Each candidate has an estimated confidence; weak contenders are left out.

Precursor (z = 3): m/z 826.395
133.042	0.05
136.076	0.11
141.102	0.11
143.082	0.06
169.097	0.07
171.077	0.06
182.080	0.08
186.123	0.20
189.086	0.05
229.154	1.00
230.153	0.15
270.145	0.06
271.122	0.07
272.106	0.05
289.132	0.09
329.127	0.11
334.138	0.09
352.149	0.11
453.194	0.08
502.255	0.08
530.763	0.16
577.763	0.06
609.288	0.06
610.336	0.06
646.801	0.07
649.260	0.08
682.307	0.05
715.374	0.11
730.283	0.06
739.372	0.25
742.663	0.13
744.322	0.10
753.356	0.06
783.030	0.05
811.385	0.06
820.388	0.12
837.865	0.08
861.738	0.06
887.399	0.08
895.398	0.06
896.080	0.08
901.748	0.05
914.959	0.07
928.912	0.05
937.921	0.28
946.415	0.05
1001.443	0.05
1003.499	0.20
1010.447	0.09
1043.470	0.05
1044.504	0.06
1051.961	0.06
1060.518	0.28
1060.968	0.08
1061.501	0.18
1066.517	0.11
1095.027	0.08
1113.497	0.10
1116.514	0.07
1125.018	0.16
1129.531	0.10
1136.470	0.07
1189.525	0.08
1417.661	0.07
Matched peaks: none made
Top hit: no confident match
Observed mass: 2476.163 Da

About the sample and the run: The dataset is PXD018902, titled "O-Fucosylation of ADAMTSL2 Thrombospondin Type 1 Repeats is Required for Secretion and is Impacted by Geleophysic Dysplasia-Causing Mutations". The sample originates from Mus musculus. Experimental condition: strain: HEK293T (expression host); material: purified recombinant ADAMTSL2-Myc-6xHis protein. The digesting enzyme was chymotrypsin. These are HCD spectra acquired on Q Exactive.